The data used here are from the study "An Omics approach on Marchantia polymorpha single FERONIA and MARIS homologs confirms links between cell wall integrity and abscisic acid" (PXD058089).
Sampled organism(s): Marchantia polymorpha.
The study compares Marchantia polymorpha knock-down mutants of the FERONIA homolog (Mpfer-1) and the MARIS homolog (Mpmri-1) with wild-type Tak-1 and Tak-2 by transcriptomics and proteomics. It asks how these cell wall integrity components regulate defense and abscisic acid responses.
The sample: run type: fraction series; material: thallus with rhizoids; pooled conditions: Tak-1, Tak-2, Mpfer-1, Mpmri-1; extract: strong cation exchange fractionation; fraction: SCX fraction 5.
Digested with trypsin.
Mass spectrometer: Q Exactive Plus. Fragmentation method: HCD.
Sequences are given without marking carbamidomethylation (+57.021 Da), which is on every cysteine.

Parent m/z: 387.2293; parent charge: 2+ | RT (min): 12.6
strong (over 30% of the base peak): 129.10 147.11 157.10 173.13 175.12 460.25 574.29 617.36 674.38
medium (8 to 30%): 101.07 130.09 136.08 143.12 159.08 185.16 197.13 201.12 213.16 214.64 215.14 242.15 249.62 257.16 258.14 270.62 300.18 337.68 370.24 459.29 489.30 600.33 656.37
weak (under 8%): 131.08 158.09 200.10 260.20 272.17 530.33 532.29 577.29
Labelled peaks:
- 101.07: Imm-Q
- 129.10: a2
- 130.09: y1-NH3
- 131.08: int(SA-CO)
- 147.11: y1
- 157.10: b2
- 159.08: int(SA)
- 200.10: int(AQ)
- 242.15: int(QL)
- 260.20: y2
- 300.18: y6-H2O 2+
- 370.24: y3-H2O
- 459.29: y4
- 530.33: y5
- 600.33: y6-NH3
- 617.36: y6
- 656.37: y7-H2O
- 674.38: y7
Assignment: VGSAAQLK (50%); VGSAAQIK (50%)
Observed mass: 772.444 Da